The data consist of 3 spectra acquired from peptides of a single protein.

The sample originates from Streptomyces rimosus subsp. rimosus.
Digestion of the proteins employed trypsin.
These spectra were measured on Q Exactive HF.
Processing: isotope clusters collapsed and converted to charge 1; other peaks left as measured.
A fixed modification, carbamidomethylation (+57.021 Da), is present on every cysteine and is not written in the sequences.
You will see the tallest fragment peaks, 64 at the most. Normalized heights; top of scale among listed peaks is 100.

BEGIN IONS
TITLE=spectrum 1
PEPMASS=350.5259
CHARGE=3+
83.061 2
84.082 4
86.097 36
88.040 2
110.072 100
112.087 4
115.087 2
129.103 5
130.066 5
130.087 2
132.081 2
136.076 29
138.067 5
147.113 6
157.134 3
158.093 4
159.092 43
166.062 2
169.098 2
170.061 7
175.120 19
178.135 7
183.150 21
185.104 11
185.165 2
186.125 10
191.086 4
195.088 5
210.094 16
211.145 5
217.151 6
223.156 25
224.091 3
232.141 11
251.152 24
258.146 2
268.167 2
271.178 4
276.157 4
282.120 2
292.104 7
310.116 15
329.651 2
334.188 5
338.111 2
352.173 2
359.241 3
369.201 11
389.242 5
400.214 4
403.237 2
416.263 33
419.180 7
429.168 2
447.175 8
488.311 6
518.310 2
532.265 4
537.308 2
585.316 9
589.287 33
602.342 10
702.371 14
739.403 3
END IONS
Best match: HLPIGYHGR
Chance of being right: 99%
Competing matches: nothing close
Marked peaks:
86.097 → imm(L/I)
110.072 → imm(H)
112.087 → imm(R-17)
136.076 → imm(Y)
158.093 → y1-17
175.120 → y1
183.150 → int LP-28
185.104 → y3^2
195.088 → int HG
211.145 → int LP
223.156 → a2
232.141 → y2
251.152 → b2
268.167 → int PIG
352.173 → y3-17
369.201 → y3
400.214 → y7^2
518.310 → b5
532.265 → y4
589.287 → y5
702.371 → y6

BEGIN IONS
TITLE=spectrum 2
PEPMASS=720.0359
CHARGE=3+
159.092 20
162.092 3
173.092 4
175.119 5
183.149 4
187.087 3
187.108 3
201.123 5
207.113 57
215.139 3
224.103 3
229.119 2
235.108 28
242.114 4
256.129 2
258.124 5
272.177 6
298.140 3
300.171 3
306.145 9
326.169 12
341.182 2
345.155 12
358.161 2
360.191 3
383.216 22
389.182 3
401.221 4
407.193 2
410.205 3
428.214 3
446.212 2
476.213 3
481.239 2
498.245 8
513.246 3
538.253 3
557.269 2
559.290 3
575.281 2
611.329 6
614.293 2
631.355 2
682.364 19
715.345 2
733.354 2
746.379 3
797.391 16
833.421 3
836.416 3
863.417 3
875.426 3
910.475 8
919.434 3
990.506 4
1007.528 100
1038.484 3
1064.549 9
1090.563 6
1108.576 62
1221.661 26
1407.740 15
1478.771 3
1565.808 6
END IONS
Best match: SFATSVSAWITPLDALDHAR
Chance of being right: 99%
Competing matches: nothing close
Marked peaks:
159.092 → imm(W)
173.092 → int AT
175.119 → y1
187.108 → int SV
201.123 → int LD-28
207.113 → a2
215.139 → int IT
229.119 → int LD
235.108 → b2
258.124 → int AW
272.177 → int WI-28
300.171 → int WI
306.145 → b3
326.169 → int PLD
345.155 → int SAW
383.216 → y3
389.182 → b4-18
401.221 → int WIT
407.193 → b4
476.213 → b5-18
498.245 → y4
575.281 → b6-18
611.329 → y5
682.364 → y6
733.354 → b8-18
797.391 → y7
910.475 → y8
919.434 → b9-18
990.506 → y9-17
1007.528 → y9
1090.563 → y10-18
1108.576 → y10
1221.661 → y11
1407.740 → y12
1478.771 → y13
1565.808 → y14

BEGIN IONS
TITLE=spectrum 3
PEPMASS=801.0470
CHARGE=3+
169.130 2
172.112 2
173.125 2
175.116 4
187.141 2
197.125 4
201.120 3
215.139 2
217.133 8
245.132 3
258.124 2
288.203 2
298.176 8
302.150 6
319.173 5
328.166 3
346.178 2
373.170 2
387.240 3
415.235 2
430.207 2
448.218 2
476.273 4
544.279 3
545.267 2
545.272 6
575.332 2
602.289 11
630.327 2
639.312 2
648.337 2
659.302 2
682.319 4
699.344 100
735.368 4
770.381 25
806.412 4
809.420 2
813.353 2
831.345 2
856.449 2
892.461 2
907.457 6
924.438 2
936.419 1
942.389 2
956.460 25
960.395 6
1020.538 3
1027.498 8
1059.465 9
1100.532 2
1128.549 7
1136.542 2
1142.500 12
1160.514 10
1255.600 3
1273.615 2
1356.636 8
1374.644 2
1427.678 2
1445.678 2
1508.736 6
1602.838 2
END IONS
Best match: GPFLEDGDEVTLTAWAPGPEGSR
Chance of being right: 99%
Competing matches: nothing close
Marked peaks:
215.139 → int TL
258.124 → int AW
302.150 → b3
319.173 → y3
387.240 → a4
415.235 → b4
430.207 → y4-18
448.218 → y4
544.279 → b5
545.267 → y5
602.289 → y6
659.302 → b6
682.319 → y7-17
699.344 → y7
770.381 → y8
831.345 → b8
942.389 → b9-18
956.460 → y9
960.395 → b9
1027.498 → y10
1059.465 → b10
1128.549 → y11
1142.500 → b11-18
1160.514 → b11
1356.636 → b13-18
1374.644 → b13
1427.678 → b14-18
1445.678 → b14

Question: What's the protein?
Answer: fumarylacetoacetase (SRIMR7_22005, A0ABY3Z4S6).

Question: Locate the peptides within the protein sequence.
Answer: HLPIGYHGR (149-157), SFATSVSAWITPLDALDHAR (249-268), GPFLEDGDEVTLTAWAPGPEGSR (361-383).

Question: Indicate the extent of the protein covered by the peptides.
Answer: A total of 52 of 399 residues (13%).